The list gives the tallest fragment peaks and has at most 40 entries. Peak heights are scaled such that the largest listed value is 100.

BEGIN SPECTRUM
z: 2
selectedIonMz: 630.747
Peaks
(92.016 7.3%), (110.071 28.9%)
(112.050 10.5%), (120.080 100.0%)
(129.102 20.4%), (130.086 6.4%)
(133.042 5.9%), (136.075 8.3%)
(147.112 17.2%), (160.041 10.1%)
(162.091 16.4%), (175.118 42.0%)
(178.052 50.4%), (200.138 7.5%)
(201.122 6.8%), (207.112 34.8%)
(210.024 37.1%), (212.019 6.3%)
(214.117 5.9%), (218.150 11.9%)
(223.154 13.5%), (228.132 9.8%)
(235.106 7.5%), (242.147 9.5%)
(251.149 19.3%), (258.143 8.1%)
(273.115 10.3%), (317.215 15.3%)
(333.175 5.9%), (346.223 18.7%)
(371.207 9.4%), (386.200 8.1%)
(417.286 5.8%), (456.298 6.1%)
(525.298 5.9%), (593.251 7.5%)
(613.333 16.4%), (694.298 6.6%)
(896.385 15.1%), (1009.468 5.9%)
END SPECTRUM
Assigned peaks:
ion	m/z
y(1) +K	147.112
y(2) +A	218.150
y(3) +D	333.175
y(5) +ME	593.251
y(6) +T	694.298
b(2) +FS	235.106
y(1)-H2O	129.102
y(1)-NH3	130.086
y(2)-H2O	200.138
y(2)-NH3	201.122
a(2)	207.112
Imm-F	120.080
Imm-C(cam)	133.042
Sequence: FSGDC[Carbamidomethyl]TMEDAK [0.95]
Cleavage: one end was not made by the enzyme; Residues whose order the peaks leave open: F1-S2, G3-C5, M7-E8

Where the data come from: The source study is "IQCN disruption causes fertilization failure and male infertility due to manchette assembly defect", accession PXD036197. The sample was prepared from Mus musculus. Experimental condition: strain: C57BL/6J; material: testis; time: 8 weeks of age; extract: calmodulin immunoprecipitation eluate. The digesting enzyme was trypsin. Instrument = Q Exactive HF. Charge deconvolution was applied to those fragments whose charge was readable.